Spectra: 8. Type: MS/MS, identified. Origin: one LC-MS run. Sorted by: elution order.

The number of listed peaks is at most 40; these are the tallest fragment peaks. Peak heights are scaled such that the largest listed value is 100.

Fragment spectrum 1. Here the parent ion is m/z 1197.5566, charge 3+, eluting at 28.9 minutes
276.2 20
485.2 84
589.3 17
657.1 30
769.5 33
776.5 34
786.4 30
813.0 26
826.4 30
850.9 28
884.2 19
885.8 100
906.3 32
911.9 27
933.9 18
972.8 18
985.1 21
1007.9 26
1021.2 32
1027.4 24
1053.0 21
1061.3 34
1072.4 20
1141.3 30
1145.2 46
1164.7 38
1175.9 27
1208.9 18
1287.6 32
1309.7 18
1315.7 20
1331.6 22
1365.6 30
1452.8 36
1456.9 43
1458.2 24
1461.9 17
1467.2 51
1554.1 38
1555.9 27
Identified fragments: 276.2 [y2], 485.2 [b5], 589.3 [y6], 776.5 [b8], 813.0 [y16^2], 850.9 [b16^2], 885.8 [b17^2], 906.3 [y9], 1021.2 [y10], 1365.6 [y13], 1452.8 [y14], 1456.9 [y28^2], 1554.1 [y30^2]
Sequences that fit: {"KSPGDPPPPPNETQQEAPVTASNETDSTEAANGTR": "good"}
Mods: none; Explained intensity: 42%

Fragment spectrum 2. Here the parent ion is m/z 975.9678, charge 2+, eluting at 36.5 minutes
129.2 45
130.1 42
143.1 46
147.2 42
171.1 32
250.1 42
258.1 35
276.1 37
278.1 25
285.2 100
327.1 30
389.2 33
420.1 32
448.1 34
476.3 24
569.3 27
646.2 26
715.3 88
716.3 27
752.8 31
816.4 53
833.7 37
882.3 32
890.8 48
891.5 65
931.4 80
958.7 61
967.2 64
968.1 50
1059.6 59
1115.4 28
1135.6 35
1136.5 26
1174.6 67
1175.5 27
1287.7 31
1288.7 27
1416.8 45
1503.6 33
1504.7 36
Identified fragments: 129.2 [y1-H2O], 143.1 [a2], 147.2 [y1], 171.1 [b2], 276.1 [y2], 285.2 [b3], 389.2 [y3], 448.1 [b4], 646.2 [b6-H2O], 715.3 [y6], 716.3 [y6 13C], 752.8 [y13^2], 816.4 [y7], 890.8 [y15^2], 931.4 [y8], 967.2 [precursor-H2O^2], 1059.6 [y9], 1135.6 [b10], 1136.5 [b10 13C], 1174.6 [y10], 1175.5 [y10 13C], 1287.7 [y11], 1288.7 [y11 13C], 1416.8 [y12], 1503.6 [y13], 1504.7 [y13 13C]
Sequences that fit: {"AVNYSELDKDTPNDLEK": "firm"}
Mods: none; Explained intensity: 69%

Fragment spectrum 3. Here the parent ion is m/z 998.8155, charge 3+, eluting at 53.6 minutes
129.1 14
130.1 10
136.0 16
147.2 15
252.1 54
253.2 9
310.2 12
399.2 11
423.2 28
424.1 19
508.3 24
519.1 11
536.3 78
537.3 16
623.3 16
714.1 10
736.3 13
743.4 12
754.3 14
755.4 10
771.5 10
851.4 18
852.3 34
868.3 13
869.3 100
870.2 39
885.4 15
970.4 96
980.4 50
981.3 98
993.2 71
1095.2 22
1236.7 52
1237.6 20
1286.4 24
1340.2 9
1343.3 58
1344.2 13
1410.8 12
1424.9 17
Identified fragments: 129.1 [y1-H2O], 136.0 [Y immonium], 147.2 [y1], 310.2 [y2], 743.4 [y13^2], 868.3 [b14-H2O^2 or b14-NH3^2], 1095.2 [b18^2], 1236.7 [b21^2], 1286.4 [b22^2], 1343.3 [b23^2], 1424.9 [b24^2]
Sequences that fit: {"EGLYEYVRPSWESRPQPNPGEVNYK": "good"}
Mods: none; Explained intensity: 22%

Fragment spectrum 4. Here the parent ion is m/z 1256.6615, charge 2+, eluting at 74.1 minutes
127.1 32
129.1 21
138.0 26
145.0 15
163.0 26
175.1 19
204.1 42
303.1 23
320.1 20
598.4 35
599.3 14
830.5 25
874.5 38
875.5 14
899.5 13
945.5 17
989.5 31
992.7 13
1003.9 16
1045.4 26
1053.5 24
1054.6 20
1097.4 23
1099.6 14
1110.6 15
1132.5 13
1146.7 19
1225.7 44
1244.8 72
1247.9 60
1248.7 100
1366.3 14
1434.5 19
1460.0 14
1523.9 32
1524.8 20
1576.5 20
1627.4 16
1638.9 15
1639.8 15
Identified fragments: 175.1 [y1], 303.1 [y2 or b2-NH3], 320.1 [b2], 830.5 [y7], 874.5 [b7], 875.5 [b7 13C], 945.5 [y8], 989.5 [b8], 1097.4 [y19^2], 1247.9 [precursor-H2O^2], 1523.9 [y13], 1524.8 [y13 13C], 1638.9 [y14], 1639.8 [y14 13C]
Sequences that fit: {"YRPQTLDDLISHQDILSTIQR": "good"}
Mods: none; Explained intensity: 34%; Protein's organism: Xenopus laevis

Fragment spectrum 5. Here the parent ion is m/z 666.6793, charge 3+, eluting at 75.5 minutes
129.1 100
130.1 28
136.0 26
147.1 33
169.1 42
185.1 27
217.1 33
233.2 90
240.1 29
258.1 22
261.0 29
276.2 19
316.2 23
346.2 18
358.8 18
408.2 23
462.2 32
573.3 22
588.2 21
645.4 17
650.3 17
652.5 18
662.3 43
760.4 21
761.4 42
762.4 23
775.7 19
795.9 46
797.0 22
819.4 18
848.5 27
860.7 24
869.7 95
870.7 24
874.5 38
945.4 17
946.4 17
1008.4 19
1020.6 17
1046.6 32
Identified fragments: 129.1 [y1-H2O], 147.1 [y1], 233.2 [a2], 258.1 [y2-H2O], 261.0 [b2], 276.2 [y2], 408.2 [b3], 462.2 [y3], 588.2 [y10^2], 652.5 [y11^2], 662.3 [y5], 760.4 [b14-NH3^2 or b14-H2O^2], 761.4 [y6], 762.4 [y6 13C], 795.9 [y14^2], 869.7 [y15^2], 874.5 [y7], 945.4 [y8], 1046.6 [y9]
Sequences that fit: {"M(ox)IFSEAEKTAIVSLWEK": "firm"}
Mods: oxidation on M1; Explained intensity: 60%

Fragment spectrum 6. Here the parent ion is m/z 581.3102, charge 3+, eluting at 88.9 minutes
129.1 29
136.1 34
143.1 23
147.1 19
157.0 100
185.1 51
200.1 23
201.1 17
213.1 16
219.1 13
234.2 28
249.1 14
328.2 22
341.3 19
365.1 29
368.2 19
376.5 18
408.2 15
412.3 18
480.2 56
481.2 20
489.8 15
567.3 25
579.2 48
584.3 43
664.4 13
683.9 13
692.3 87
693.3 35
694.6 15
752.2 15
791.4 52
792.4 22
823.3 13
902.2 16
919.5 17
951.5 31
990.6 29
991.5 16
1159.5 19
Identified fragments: 129.1 [y1-H2O], 147.1 [y1], 157.0 [a2], 185.1 [b2], 234.2 [y2], 341.3 [b7^2], 365.1 [y3], 376.5 [b8^2], 412.3 [b9^2], 480.2 [y4], 481.2 [y4 13C], 567.3 [b6-NH3], 579.2 [y5], 584.3 [b6], 664.4 [b7-NH3], 692.3 [y6], 693.3 [y6 13C], 694.6 [y13^2], 752.2 [b8], 791.4 [y7], 792.4 [y7 13C], 823.3 [b9], 919.5 [y8], 951.5 [b10], 990.6 [y9], 991.5 [y9 13C]
Sequences that fit: {"AIGIDNPAAQVLVDMSK": "firm"}
Mods: none; Explained intensity: 76%; Protein's organism: Xenopus laevis

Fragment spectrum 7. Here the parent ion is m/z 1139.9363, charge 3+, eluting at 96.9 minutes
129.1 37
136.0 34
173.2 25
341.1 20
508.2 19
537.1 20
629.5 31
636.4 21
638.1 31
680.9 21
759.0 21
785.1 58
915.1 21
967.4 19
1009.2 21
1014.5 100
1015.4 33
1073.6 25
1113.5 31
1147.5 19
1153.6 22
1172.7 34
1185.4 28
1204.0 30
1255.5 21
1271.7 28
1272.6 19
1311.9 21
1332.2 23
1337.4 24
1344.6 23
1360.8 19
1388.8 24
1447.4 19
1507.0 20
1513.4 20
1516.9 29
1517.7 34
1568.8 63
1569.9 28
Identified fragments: 129.1 [y1-H2O], 136.0 [Y immonium], 508.2 [y9^2], 537.1 [b10^2], 636.4 [y12^2], 759.0 [b14^2], 785.1 [y15^2], 1014.5 [y9], 1015.4 [y9 13C], 1073.6 [b10], 1113.5 [y10], 1172.7 [b11], 1271.7 [y12], 1272.6 [y12 13C], 1360.8 [a13], 1388.8 [b13], 1516.9 [b14], 1517.7 [b29-H2O^2 or b29-NH3^2], 1568.8 [y15], 1569.9 [y15 13C]
Sequences that fit: {"FLEGVRNVASVCLQIGYPTVASVPHSVINGYK": "good"}
Mods: none; Explained intensity: 60%

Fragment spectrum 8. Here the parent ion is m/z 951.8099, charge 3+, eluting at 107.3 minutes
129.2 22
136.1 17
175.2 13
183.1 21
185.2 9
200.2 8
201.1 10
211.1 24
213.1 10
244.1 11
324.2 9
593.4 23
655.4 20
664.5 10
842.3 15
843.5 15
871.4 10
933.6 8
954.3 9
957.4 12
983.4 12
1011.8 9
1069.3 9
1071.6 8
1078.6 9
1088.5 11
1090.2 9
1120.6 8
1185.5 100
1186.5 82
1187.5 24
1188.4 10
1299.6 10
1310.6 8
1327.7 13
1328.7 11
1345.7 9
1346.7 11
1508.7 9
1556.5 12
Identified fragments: 136.1 [Y immonium], 175.2 [y1], 185.2 [a2], 211.1 [y3^2], 213.1 [b2], 593.4 [y9^2], 664.5 [b12-H2O^2], 842.3 [y6], 957.4 [y7], 983.4 [b8 or y17-H2O^2], 1088.5 [y8], 1185.5 [y9], 1186.5 [y9 13C], 1327.7 [b12-H2O], 1328.7 [b12-H2O 13C], 1345.7 [b12], 1508.7 [y12]
Sequences that fit: {"VIFHPEFLSSTSPLLPMDYEEFVR": "good"}
Mods: none; Explained intensity: 59%

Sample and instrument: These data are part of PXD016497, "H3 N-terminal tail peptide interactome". Species sampled: Xenopus laevis. Recorded for this sample: material: egg extract; extract: biotinylated H3.3 N-terminal tail peptide pull-down, streptavidin beads. Proteolysis was carried out with trypsin. How were the spectra acquired? On Orbitrap Fusion, using HCD. Fragment masses are of low resolution, good to about 0.5 m/z.